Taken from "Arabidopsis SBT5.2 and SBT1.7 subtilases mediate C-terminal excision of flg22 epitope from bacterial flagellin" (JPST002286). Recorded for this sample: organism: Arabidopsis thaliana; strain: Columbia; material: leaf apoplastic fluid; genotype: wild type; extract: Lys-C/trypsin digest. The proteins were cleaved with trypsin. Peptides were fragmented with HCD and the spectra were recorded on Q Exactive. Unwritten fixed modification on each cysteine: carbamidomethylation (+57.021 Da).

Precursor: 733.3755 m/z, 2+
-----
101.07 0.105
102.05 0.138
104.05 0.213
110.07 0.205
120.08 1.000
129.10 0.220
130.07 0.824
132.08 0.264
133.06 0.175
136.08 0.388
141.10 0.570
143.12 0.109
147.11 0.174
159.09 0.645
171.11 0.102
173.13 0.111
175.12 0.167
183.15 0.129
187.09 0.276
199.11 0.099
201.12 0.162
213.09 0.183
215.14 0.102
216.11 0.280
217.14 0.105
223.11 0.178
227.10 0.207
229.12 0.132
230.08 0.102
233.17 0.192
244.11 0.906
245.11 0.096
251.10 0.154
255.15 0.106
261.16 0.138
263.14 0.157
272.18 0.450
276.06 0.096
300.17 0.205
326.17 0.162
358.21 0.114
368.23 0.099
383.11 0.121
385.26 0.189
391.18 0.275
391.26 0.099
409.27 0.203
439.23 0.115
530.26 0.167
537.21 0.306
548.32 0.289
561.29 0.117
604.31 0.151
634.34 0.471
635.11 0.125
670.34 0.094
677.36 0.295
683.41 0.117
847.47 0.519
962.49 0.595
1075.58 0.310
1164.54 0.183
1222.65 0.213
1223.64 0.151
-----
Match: GWFLDGIEYPIR
How sure: 99%
Lower-ranked matches: none close
Modified residues: none | Elemental formula: C71H100N16O18 | Calculated mass: 1464.7402 Da | Error: -2.5 ppm | Backbone bonds with an ion: 8 of 11 | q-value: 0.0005
Ions assigned:
-----
101.07 0.105 "?"
102.05 0.138 "immonium E"
104.05 0.213 "?"
110.07 0.205 "?"
120.08 1.000 "immonium F"
129.10 0.220 "?"
130.07 0.824 "?"
132.08 0.264 "?"
133.06 0.175 "?"
136.08 0.388 "immonium Y"
141.10 0.570 "?"
143.12 0.109 "int(GI-CO)"
147.11 0.174 "?"
159.09 0.645 "immonium W"
171.11 0.102 "int(GI)"
173.13 0.111 "?"
175.12 0.167 "y_1"
183.15 0.129 "?"
187.09 0.276 "?"
199.11 0.099 "?"
201.12 0.162 "int(LD-CO)"
213.09 0.183 "?"
215.14 0.102 "?"
216.11 0.280 "a_2"
217.14 0.105 "?"
223.11 0.178 "?"
227.10 0.207 "?"
229.12 0.132 "int(LD)"
230.08 0.102 "?"
233.17 0.192 "int(FL-CO)"
244.11 0.906 "b_2"
245.11 0.096 "b_2 isotope"
251.10 0.154 "?"
255.15 0.106 "?"
261.16 0.138 "int(FL)"
263.14 0.157 "?"
272.18 0.450 "?"
276.06 0.096 "?"
300.17 0.205 "?"
326.17 0.162 "?"
358.21 0.114 "?"
368.23 0.099 "y_3-NH3"
383.11 0.121 "?"
385.26 0.189 "y_3"
391.18 0.275 "b_3"
391.26 0.099 "?"
409.27 0.203 "?"
439.23 0.115 "?"
530.26 0.167 "?"
537.21 0.306 "?"
548.32 0.289 "y_4"
561.29 0.117 "?"
604.31 0.151 "?"
634.34 0.471 "?"
635.11 0.125 "?"
670.34 0.094 "?"
677.36 0.295 "y_5"
683.41 0.117 "?"
847.47 0.519 "y_7"
962.49 0.595 "y_8"
1075.58 0.310 "y_9"
1164.54 0.183 "?"
1222.65 0.213 "y_10"
1223.64 0.151 "?"
-----